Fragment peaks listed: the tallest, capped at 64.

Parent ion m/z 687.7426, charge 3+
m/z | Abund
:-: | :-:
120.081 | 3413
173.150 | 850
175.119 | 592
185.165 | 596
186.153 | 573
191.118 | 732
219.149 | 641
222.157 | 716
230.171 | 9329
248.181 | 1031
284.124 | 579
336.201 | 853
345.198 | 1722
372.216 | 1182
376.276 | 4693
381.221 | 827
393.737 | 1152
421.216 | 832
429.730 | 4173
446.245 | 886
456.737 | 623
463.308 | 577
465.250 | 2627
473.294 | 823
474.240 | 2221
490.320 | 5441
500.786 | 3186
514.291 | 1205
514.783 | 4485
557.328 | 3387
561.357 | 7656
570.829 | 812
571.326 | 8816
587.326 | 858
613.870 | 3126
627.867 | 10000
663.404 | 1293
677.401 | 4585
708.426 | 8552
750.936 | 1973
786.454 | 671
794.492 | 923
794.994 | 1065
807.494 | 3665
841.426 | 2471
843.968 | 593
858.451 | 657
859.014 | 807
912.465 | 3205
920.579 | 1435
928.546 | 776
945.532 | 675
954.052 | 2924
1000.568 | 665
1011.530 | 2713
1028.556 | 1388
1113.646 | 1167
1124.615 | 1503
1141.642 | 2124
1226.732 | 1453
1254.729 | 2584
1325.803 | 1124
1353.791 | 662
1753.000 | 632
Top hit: (tmt)-DELRDAVLLVFANK(tmt)
Chance of being right: 0.99
Mods: a TMT 6/10/11-plex tag on the N-terminus and a TMT 6/10/11-plex tag on K14
Calculated mass: 2060.2036 Da
Error: +1.2 ppm
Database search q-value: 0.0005
Labelled peaks:
* 627.867 = b9(2+)
* 230.171 = tag ion
* 571.326 = b8(2+)
* 708.426 = y4
* 561.357 = y3
* 490.320 = y2
* 376.276 = y1
* 677.401 = b10(2+)
* 514.783 = b7(2+)
* 429.730 = b5(2+)
* 807.494 = y5
* 120.081 = imm. F
* 912.465 = b6-NH3
* 1011.530 = b7-NH3
* 465.250 = b6(2+)
* 1254.729 = b9
* 841.426 = b5-NH3
* 474.240 = b2
* 1141.642 = b8
* 750.936 = b11(2+)
* 345.198 = b1
* 1124.615 = b8-NH3
* 1226.732 = a9
* 920.579 = y6
* 1028.556 = b7
* 372.216 = b4(2+)
* 1113.646 = a8
* 1325.803 = a10
* 794.994 = y12(2+) M+1
* 794.492 = y12(2+)
* 446.245 = a2
* 587.326 = b3
* 421.216 = b5-NH3(2+)
* 473.294 = y2-NH3
* 859.014 = y13(2+)
* 786.454 = b12(2+)
* 1000.568 = a7
* 1353.791 = b10
* 858.451 = b5
* 456.737 = b6-NH3(2+)

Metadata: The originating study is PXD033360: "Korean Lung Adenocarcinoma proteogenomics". Sample origin: Homo sapiens. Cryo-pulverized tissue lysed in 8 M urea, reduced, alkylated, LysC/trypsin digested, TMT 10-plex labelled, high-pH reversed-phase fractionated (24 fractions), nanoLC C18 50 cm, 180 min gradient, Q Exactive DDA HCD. Experimental condition: material: lung tissue; clinical group: never-smoker lung adenocarcinoma without EGFR or ALK alteration; extract: tryptic peptides, high-pH reversed-phase fraction, global proteome; fraction: 20. Proteins were subjected to digestion with trypsin. Which instrument and fragmentation? Q Exactive and HCD.